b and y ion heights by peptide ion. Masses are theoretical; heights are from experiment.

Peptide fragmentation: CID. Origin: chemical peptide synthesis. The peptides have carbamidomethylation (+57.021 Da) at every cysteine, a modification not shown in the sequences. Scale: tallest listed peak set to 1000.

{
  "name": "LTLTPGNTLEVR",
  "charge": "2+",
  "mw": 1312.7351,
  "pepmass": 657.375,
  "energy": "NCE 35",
  "ms2": [[215.139,40,"b2"],[274.187,20,"y2"],[366.206,10,"y6^2"],[403.230,20,"y3"],[429.271,230,"b4"],[443.243,190,"y8^2"],[493.767,90,"y9^2"],[516.314,10,"y4"],[550.309,70,"y10^2"],[600.833,20,"y11^2"],[617.362,20,"y5"],[788.426,30,"y7"],[885.479,1000,"y8"],[986.527,140,"y9"],[1040.562,20,"b10"],[1099.611,60,"y10"]]
}

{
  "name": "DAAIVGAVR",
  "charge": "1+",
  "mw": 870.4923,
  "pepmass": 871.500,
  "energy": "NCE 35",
  "ms2": [[258.108,20,"b3"],[371.193,40,"b4"],[402.246,20,"y4"],[470.261,10,"b5"],[501.314,20,"y5"],[527.282,20,"b6"],[598.320,50,"b7"],[614.398,10,"y6"],[685.436,20,"y7"],[697.388,10,"b8"],[756.473,1000,"y8"]]
}

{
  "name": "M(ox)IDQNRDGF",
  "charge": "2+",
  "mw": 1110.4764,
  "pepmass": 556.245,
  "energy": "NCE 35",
  "ms2": [[166.086,50,"y1"],[223.108,30,"y2"],[261.127,220,"b2"],[338.135,130,"y3"],[368.672,10,"y6^2"],[376.154,160,"b3"],[387.682,30,"b6^2"],[426.186,40,"y7^2"],[445.195,130,"b7^2"],[473.706,550,"b8^2"],[482.728,80,"y8^2"],[494.236,150,"y4"],[504.212,110,"b4"],[608.279,260,"y5"],[618.255,60,"b5"],[736.337,250,"y6"],[774.356,300,"b6"],[851.364,1000,"y7"],[889.383,70,"b7"],[946.405,90,"b8"],[964.448,50,"y8"]]
}

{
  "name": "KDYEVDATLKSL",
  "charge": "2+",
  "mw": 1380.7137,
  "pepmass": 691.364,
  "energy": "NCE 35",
  "ms2": [[219.134,70,"y2"],[244.129,40,"b2"],[347.229,160,"y3"],[407.193,20,"b3"],[423.750,20,"y8^2"],[460.313,60,"y4"],[461.711,20,"b8^2"],[488.271,20,"y9^2"],[518.253,50,"b9^2"],[536.235,80,"b4"],[561.361,130,"y5"],[569.803,20,"y10^2"],[582.301,110,"b10^2"],[625.817,620,"b11^2"],[627.317,120,"y11^2"],[632.398,240,"y6"],[635.304,370,"b5"],[747.425,210,"y7"],[750.330,350,"b6"],[821.368,120,"b7"],[846.493,130,"y8"],[922.415,230,"b8"],[975.536,70,"y9"],[1035.499,1000,"b9"],[1138.599,170,"y10"],[1163.594,250,"b10"],[1253.626,220,"y11"]]
}

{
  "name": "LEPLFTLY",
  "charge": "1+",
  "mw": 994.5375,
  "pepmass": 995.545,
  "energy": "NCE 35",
  "ms2": [[340.187,40,"b3"],[453.271,30,"b4"],[543.281,40,"y4"],[600.339,100,"b5"],[656.365,40,"y5"],[701.387,190,"b6"],[753.418,860,"y6"],[814.471,1000,"b7"],[882.461,20,"y7"]]
}

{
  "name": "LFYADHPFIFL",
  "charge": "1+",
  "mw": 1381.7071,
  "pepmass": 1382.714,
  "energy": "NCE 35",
  "ms2": [[495.260,20,"b4"],[610.287,50,"b5"],[636.376,120,"y5"],[747.346,700,"b6"],[773.434,100,"y6"],[844.399,90,"b7"],[888.461,50,"y7"],[959.499,40,"y8"],[991.467,300,"b8"],[1104.551,1000,"b9"],[1122.562,80,"y9"],[1251.620,870,"b10"],[1269.630,60,"y10"]]
}